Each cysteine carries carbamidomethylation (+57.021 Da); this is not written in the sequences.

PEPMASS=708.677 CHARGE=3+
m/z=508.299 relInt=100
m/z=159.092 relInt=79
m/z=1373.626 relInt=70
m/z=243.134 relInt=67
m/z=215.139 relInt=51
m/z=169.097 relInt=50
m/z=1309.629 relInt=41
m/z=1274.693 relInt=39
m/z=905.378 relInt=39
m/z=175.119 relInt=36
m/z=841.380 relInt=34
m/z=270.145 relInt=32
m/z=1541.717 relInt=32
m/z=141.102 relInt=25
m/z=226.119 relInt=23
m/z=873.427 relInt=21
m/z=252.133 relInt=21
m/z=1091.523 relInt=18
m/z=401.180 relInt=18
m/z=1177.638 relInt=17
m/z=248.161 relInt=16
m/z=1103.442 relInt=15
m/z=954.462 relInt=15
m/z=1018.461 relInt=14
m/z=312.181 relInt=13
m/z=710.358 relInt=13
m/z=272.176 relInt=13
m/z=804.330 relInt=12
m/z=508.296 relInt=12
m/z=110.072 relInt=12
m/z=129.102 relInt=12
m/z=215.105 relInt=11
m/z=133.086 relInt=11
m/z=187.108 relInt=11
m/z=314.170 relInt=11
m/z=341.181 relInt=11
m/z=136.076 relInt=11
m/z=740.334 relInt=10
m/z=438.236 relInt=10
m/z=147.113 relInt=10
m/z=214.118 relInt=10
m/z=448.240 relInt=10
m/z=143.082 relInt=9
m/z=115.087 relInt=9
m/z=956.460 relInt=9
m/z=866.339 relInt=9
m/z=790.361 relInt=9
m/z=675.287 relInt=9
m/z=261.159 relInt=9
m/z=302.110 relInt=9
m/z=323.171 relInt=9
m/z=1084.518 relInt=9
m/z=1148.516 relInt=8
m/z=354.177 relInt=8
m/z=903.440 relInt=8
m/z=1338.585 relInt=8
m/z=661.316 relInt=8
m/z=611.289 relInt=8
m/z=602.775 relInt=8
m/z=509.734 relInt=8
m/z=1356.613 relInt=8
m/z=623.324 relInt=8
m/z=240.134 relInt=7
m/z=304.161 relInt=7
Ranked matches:
- LEAPATPAPQQM(ox)YSDPVHR	near certain
Chemical formula: C92H142N26O30S; Calculated monoisotopic mass: 2123.0106 Da; Intensity explained: 48%; Cleavages seen: 11 of 18; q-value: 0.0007; Protein: LOW QUALITY PROTEIN: histone-lysine N-methyltransferase 2C (LOC118268575, A0A9R0EAN7); Residues: 1887-1905; Organism: Spodoptera frugiperda; Residues the ladder does not order: L1-E2, P4-T6, P7-A8, P9-Q10, Q11-M12, P16-V17
Matched peaks: H immonium 110.072 | Y immonium 136.076 | y1 175.119 | a2 215.139 | int(APA) 240.134 | b2 243.134 | int(PAT-H2O) 252.133 | int(PAT) 270.145 | y2 312.181 | b3 314.170 | int(APAT) 341.181 | int(PQQ) 354.177 | int(PATPA) 438.236 | y4 508.299 | y5 623.324 | y6 710.358 | y7 873.427 | y8-CH4SO 956.460 | y9-CH4SO 1084.518 | y9 1148.516 | y11-CH4SO 1309.629 | y11-NH3 1356.613 | y11 1373.626 | y13 1541.717

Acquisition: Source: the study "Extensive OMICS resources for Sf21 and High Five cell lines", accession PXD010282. The study covers Spodoptera frugiperda and Trichoplusia ni. Conditions of this sample: strain: Sf21; material: cells; extract: tryptic peptides, high pH reversed-phase prefractionated; method: MaxQuant Andromeda peak list, HCD FTMS. Protease: trypsin. Note that fragments of known charge are reported as if singly charged.